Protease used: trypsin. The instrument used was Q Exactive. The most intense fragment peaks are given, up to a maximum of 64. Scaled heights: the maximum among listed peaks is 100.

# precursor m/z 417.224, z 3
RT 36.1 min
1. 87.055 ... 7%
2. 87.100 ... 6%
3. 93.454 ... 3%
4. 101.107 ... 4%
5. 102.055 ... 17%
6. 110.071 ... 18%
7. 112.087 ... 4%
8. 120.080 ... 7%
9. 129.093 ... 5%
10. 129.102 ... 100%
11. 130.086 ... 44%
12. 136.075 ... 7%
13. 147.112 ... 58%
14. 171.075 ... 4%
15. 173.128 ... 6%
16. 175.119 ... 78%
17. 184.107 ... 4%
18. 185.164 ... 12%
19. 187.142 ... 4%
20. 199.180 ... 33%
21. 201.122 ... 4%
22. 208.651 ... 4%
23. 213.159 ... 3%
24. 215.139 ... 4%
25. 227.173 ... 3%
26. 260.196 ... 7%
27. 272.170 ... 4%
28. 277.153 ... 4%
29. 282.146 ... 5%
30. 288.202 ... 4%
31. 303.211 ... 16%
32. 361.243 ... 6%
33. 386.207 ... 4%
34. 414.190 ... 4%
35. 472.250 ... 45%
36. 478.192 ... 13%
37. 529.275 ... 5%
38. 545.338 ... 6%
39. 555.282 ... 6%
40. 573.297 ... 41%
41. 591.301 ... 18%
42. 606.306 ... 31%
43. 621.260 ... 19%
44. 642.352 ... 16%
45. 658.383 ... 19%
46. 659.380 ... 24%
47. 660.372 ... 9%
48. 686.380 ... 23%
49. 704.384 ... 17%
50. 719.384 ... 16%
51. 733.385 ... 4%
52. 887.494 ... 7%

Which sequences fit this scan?
KSM(ox)DINELKR, confident

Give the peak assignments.
ion	m/z
y1	175.119
y2	303.211
y3(2+)	208.651
y4	545.338
y5	659.380
y7	887.494
b4	478.192
y5-NH3	642.352
b9-H2O(2+)	529.275
a1	101.107
Imm-N	87.055
Imm-E	102.055
Imm-R-NH3	112.087

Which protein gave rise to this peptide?
Y' element ATP-dependent helicase YJL225C (YJL225C, P40889), residues 847 to 856; number of other genes with the same peptide: 15.

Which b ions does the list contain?
b4.